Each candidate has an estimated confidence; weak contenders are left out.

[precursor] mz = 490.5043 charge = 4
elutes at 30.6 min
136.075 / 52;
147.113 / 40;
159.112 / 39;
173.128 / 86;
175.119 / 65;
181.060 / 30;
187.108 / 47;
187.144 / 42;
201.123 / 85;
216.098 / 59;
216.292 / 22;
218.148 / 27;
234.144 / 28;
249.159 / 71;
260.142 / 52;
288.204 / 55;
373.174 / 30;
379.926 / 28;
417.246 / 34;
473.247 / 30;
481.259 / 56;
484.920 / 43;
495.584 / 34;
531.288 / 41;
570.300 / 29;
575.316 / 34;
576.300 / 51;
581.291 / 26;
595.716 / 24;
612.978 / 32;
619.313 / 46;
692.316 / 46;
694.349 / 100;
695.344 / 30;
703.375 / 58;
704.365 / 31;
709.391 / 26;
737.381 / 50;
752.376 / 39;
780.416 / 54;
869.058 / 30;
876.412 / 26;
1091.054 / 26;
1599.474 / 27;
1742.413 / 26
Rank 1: SQQLHTLEAEKYNEIR
Confidence: good, 90%
Chemical formula: C84H135N25O29
Calculated mass: 1957.9858 Da
Error: +1.2 ppm
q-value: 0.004
Source protein: Phosphodiesterase 4D interacting protein (PDE4DIP, A0A3Q1LKW4)
Position in protein: 577-592
Protein's organism: Bos taurus
Order taken from the database: S1-Q2, Q3-T6, L7-K11
Marked peaks:
| m/z | ion |
|---|---|
| 694.35 | y5 |
| 175.12 | y1 |
| 216.10 | b2 |
| 288.20 | y2 |
| 136.08 | immonium Y |
| 531.29 | y4 |
| 417.25 | y3 |
| 695.34 | b6 |

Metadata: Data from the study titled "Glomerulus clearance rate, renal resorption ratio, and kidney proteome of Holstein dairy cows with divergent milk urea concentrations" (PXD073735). Organism of origin: Bos taurus. Sample details: strain: German Holstein; material: kidney cortex and medulla; medium: total mixed ration, 15% crude protein. Enzymatic digestion was performed using trypsin. The peptides were measured on Q Exactive HF.